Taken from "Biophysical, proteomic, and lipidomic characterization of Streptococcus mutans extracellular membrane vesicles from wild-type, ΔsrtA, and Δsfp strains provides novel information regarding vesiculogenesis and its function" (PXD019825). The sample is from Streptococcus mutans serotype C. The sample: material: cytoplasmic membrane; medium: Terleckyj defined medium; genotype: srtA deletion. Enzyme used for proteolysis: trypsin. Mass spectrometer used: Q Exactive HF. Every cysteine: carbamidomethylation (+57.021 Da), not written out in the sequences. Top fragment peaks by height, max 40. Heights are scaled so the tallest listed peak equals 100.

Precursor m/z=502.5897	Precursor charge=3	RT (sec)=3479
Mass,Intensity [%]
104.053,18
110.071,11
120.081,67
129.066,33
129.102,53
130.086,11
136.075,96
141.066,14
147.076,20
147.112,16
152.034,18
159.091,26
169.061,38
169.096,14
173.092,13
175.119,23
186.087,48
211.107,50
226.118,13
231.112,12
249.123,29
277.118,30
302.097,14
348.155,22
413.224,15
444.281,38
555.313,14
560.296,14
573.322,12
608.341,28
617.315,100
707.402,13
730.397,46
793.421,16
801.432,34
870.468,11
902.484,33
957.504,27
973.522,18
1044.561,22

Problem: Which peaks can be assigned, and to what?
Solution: y1 at 175.119; y3 at 413.224; y4 at 560.296; y5 at 617.315; y6 at 730.397; y7 at 801.432; y8 at 902.484; y9 at 973.522; y10 at 1044.561; b2 at 186.087; b2-NH3 at 169.061; internal-AT at 173.092; internal-FT-H2O at 231.112; internal-FT at 249.123; internal-FE at 277.118; internal-FEA at 348.155; H immonium at 110.071; F immonium at 120.081

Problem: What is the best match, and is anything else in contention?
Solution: {"GQFEAATALGFTHR": "99%"}

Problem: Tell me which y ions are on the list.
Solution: y1, y3, y4, y5, y6, y7, y8, y9 and y10.

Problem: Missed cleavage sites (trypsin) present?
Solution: No.

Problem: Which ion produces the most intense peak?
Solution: The peak at m/z 617.315 is y5: the last 5 residues (GFTHR), charge 1+.

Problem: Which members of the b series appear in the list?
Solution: b2.